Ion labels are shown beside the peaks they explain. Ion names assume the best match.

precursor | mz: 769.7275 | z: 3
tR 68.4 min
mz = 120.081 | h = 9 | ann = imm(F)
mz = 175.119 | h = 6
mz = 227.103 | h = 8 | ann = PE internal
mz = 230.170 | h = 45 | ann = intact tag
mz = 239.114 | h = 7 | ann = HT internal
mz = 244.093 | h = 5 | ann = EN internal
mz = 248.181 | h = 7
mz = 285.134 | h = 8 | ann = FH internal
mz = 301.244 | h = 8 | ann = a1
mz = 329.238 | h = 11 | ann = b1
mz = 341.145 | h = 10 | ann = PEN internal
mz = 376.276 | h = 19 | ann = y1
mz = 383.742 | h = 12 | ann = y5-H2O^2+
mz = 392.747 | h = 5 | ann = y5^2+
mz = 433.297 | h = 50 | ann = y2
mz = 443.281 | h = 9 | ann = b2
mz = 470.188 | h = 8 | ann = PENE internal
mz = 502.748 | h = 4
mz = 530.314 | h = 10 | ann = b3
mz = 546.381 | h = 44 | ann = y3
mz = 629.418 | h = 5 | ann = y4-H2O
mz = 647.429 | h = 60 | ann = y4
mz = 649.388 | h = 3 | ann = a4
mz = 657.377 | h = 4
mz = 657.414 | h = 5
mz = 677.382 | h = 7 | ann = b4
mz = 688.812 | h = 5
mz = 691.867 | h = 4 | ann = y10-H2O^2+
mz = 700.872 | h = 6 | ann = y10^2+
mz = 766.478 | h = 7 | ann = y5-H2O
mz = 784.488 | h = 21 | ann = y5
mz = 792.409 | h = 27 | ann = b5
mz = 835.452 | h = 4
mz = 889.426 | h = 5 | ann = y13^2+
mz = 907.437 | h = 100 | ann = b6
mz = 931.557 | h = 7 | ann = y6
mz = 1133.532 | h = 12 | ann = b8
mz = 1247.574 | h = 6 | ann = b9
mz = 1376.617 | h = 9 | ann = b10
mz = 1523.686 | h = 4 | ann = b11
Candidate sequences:
* [TMT6plex]-VNSFDDPENEFHTIGK[TMT6plex]: secure
Mods: a TMT 6/10/11-plex tag on the N-terminus and a TMT 6/10/11-plex tag on K16
Chemical formula: C97[13C]8H157N23[15N]2O33
Monoisotopic mass: 2306.1585 Da
Mass error: +1.0 ppm
Matched intensity: 94%
Backbone bonds with an ion: 14 of 15
Measured neutral mass: 2306.161 Da

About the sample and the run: Sample from Drosophila melanogaster. Sample details: run type: fraction series; strain: w1118; material: thorax (skeletal muscle), male; mixed conditions: age 1 week and 8 weeks; fraction: 11. Digestion protease: trypsin. Instrument: Orbitrap Fusion; fragmentation: HCD.